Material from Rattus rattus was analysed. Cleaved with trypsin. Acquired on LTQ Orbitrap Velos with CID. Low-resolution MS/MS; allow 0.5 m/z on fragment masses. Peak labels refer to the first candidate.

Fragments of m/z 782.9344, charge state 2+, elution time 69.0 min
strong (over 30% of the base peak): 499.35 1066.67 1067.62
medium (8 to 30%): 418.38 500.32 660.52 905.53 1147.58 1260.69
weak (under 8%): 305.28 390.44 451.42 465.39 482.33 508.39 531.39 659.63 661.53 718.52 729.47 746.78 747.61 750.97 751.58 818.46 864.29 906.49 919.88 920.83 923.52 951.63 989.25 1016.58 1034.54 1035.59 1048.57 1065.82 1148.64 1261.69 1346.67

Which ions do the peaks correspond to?
| m/z | ion |
|---|---|
| 499.35 | y4 |
| 818.46 | y7 |
| 905.53 | y8 |
| 1034.54 | y9 |
| 1147.58 | y10 |
| 418.38 | b1 |
| 531.39 | b2 |
| 660.52 | b3 |
| 747.61 | b4 |
| 951.63 | b6 |
| 1066.67 | b7 |
| 482.33 | y4-NH3 |
| 1016.58 | y9-H2O |
| 1048.57 | b7-H2O |
| 1260.69 | b9-NH3 |
| 390.44 | a1 |
| 500.32 | y4 isotope |
| 661.53 | b3 isotope |
| 906.49 | y8 isotope |
| 1035.59 | y9 isotope |
| 1067.62 | b7 isotope |
| 1148.64 | y10 isotope |
| 1261.69 | b9-NH3 isotope |

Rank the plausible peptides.
1. [iTRAQ8plex]-LLESGFDPNIR, secure, 99%

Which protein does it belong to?
Ankyrin repeat domain-containing protein 46 (Ankrd46, Q76K24, Rattus norvegicus), residues 31 to 41.

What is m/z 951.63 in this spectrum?
m/z 951.63 is b6: the first 6 residues (LLESGF), charge 1+.